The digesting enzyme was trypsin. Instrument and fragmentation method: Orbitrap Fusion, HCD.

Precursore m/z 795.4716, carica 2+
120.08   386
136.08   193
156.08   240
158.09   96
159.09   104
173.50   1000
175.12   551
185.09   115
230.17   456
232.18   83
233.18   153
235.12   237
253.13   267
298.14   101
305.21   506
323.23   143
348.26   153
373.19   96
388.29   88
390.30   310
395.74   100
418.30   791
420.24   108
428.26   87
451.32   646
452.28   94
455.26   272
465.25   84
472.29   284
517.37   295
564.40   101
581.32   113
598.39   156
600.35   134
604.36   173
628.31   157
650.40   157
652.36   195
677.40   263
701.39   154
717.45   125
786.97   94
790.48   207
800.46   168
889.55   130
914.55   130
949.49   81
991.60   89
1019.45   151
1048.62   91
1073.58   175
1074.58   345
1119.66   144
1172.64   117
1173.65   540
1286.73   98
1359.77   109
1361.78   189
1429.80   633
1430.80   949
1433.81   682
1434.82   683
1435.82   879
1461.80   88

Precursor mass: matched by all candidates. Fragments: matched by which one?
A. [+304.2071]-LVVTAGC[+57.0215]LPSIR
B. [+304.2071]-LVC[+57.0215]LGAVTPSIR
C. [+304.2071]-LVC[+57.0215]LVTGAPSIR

The answer is C, [+304.2071]-LVC[+57.0215]LVTGAPSIR. A count of matched b and y ions gives 6 for A, 9 for B and 12 for C.

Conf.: 0.99
Ion assignments:
mz,ion
418.30,b1+
175.12,y1+
305.21,intact tag
390.30,a1+
517.37,b2+
472.29,y4+
455.26,y4-NH3+
677.40,b3+
790.48,b4+
1073.58,y10+
800.46,y8+
701.39,y7+
600.35,y6+
889.55,b5+
1172.64,y11+
373.19,int(VC[+57.0215]L)
158.09,y1-NH3+